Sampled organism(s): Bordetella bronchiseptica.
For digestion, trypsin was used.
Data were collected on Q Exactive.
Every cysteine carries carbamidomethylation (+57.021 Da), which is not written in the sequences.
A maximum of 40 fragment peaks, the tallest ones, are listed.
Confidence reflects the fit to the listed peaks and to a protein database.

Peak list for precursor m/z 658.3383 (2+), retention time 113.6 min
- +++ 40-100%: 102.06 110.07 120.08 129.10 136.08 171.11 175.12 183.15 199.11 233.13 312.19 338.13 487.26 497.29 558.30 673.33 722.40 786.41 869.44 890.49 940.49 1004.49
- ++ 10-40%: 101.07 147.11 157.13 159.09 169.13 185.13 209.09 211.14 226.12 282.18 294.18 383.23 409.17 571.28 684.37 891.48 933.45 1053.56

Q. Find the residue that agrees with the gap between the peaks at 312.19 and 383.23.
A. The gap is 71.04, which matches alanine (A), residue mass 71.04.

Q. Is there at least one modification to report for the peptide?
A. Yes, record oxidation on M5.

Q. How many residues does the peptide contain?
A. A total of 13 residues.

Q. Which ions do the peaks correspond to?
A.
175.12  y1
487.26  y5
558.30  y6
673.33  y7
786.41  y8
933.45  y9
1004.49  y10
199.11  b2
312.19  b3
383.23  b4
869.44  y9-64
940.49  y10-64
294.18  b3-18
171.11  a2
282.18  PLA internal

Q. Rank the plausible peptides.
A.
1. TPLAM[Oxidation]LDAPASGR: firm, 99%

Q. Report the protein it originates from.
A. Phosphoribosylformylglycinamidine synthase (purL, A0ABR4RA34), residues 728 to 740.

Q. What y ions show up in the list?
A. y1, y5, y6, y7, y8, y9 and y10.